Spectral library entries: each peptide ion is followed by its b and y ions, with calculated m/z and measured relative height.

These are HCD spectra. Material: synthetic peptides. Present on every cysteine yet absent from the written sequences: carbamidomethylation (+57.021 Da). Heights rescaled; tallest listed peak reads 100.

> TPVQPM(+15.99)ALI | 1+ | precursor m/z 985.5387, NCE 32
199.108 18 b2
245.186 4 y2
298.176 31 b3
316.223 3 y3
426.235 65 b4
463.258 4 y4
523.287 4 b5
560.311 100 y5
688.370 3 y6
741.360 10 b7
854.444 6 b8
884.491 2 y8

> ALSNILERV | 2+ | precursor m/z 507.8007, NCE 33
185.128 24 b2
272.160 4 b3
274.187 8 y2
386.203 5 b4
403.230 19 y3
499.287 5 b5
516.314 57 y4
629.398 21 y5
743.441 24 y6
830.473 100 y7
943.557 2 y8

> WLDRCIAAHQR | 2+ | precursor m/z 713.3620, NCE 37
175.119 100 y1
303.178 12 y2
440.236 12 y3
506.267 94 y8^2
511.274 12 y4
562.277 12 b9^2
563.780 12 y9^2
571.299 12 b4
582.311 31 y5
620.322 19 y10^2
626.306 12 b10^2
695.395 38 y6
855.425 56 y7
915.451 12 b7
986.488 69 b8
1123.547 19 b9

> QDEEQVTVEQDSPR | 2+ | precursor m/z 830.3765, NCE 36
175.119 7 y1
244.093 15 b2
272.172 13 y2
359.204 48 y3
373.135 13 b3
474.231 6 y4
502.178 11 b4
602.289 24 y5
630.237 4 b5
731.332 37 y6
830.400 39 y7
931.448 100 y8
1030.516 46 y9
1158.575 21 y10
1287.618 11 y11
1416.660 4 y12
1531.687 1 y13

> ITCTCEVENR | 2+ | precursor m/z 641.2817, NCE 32
175.119 15 y1
215.139 34 b2
289.162 27 y2
418.204 33 y3
454.201 5 y7^2
517.273 29 y4
534.216 31 y8^2
584.740 8 y9^2
646.315 29 y5
806.346 72 y6
907.394 100 y7
1067.424 85 y8
1168.472 36 y9

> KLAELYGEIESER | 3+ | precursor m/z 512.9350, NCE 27
175.119 8 y1
242.186 1 b2
260.622 1 y4^2
304.162 4 y2
313.223 2 b3
317.164 20 y5^2
359.710 2 b6^2
388.221 2 b7^2
391.194 44 y3
410.196 1 y7^2
442.266 7 b4
452.742 3 b8^2
491.727 3 y8^2
520.236 100 y4
555.350 41 b5
633.320 45 y5
718.413 17 b6
762.363 8 y6
775.435 16 b7
819.384 23 y7
904.477 47 b8
982.448 2 y8
1017.562 5 b9

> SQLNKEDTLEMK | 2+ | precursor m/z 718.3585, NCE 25
147.113 25 y1
216.098 100 b2
278.153 100 y2
610.813 50 y10^2
621.328 25 y5
815.389 25 b7
865.397 50 y7
993.492 25 y8
1107.535 50 y9
1158.564 50 b10
1220.619 50 y10

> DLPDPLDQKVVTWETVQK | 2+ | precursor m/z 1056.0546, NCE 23
147.113 7 y1
229.118 8 b2
275.171 28 y2
326.171 9 b3
374.240 16 y3
441.198 8 b4
475.287 22 y4
538.251 27 b5
604.330 13 y5
766.362 19 b7
790.409 15 y6
835.959 100 y14^2
869.438 6 b15^2
891.457 27 y7
894.420 7 b8
941.999 53 y16^2
990.525 15 y8
998.541 13 y17^2
1089.594 14 y9
1121.584 12 b10
1217.689 11 y10
1220.652 14 b11
1345.747 15 y11
1460.774 6 y12

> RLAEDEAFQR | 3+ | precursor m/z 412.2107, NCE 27
175.119 23 y1
225.627 12 y3^2
261.145 4 y4^2
270.192 8 b2
303.178 38 y2
341.230 26 b3
450.246 100 y3
470.272 31 b4
521.283 69 y4
585.299 78 b5
650.326 12 y5
714.342 64 b6
765.353 5 y6
785.379 17 b7

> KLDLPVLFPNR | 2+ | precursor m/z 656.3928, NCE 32
175.119 3 y1
242.186 5 b2
357.213 12 b3
386.215 10 y3
421.748 3 y7^2
470.297 16 b4
533.283 9 y4
646.367 8 y5
666.419 2 b6
745.436 6 y6
779.503 3 b7
842.488 100 y7
926.571 2 b8
955.572 19 y8
1070.599 29 y9
1183.683 13 y10

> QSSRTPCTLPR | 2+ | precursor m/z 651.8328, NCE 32
175.119 60 y1
216.098 14 b2
272.172 51 y2
372.197 24 y6^2
385.256 13 y3
422.721 11 y7^2
459.231 19 b4
459.709 17 b8^2
486.303 12 y4
500.771 6 y8^2
516.251 8 b9^2
560.279 16 b5
646.334 10 y5
743.387 100 y6
817.362 6 b7
844.435 38 y7
918.410 23 b8
1031.494 72 b9
1128.547 10 b10

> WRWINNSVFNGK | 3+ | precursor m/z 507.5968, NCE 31
147.113 24 y1
204.134 22 y2
233.126 7 y4^2
318.177 28 y3
343.188 13 b2
378.701 2 b5^2
465.246 100 y4
479.238 8 b7^2
529.267 16 b3
564.314 46 y5
602.307 4 b9^2
642.351 25 b4
651.346 29 y6
667.852 5 y11^2
756.394 30 b5
765.389 13 y7
870.437 12 b6
879.432 5 y8
957.469 9 b7

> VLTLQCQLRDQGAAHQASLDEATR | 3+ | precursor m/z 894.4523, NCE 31
175.119 26 y1
213.160 44 b2
276.167 4 y2
314.207 39 b3
347.204 17 y3
476.246 61 y4
564.276 28 y10^2
591.273 17 y5
599.794 4 y11^2
663.823 4 y13^2
704.357 11 y6
715.381 4 b6
727.853 4 y14^2
791.389 43 y7
846.436 13 b15^2
862.427 100 y8
863.417 59 y16^2
910.465 9 b16^2
919.959 6 y17^2
945.984 4 b17^2
983.988 7 y18^2
990.485 63 y9
1064.003 24 y19^2
1103.555 6 b20^2
1127.544 19 y10
1128.033 19 y20^2
1168.077 4 b21^2
1184.575 13 y21^2
1198.581 11 y11
1235.099 19 y22^2
1291.641 4 y23^2
1454.698 4 y14
1483.769 7 b13
1554.806 22 b14

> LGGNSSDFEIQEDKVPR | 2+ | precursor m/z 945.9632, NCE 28
171.113 7 b2
175.119 10 y1
228.134 4 b3
272.172 100 y2
342.177 12 b4
371.240 27 y3
429.209 8 b5
492.777 2 y8^2
499.335 47 y4
516.241 2 b6
614.362 24 y5
630.833 8 y10^2
631.268 17 b7
688.346 4 y11^2
731.862 6 y12^2
743.405 26 y6
775.378 14 y13^2
778.337 2 b8
832.400 12 y14^2
860.910 23 y15^2
871.463 67 y7
889.421 34 y16^2
907.379 13 b9
984.547 55 y8
1020.463 8 b10
1113.590 44 y9
1148.522 2 b11
1260.658 48 y10
1277.564 2 b12
1375.685 31 y11
1392.591 4 b13
1462.717 33 y12
1520.686 4 b14
1549.749 15 y13
1619.755 17 b15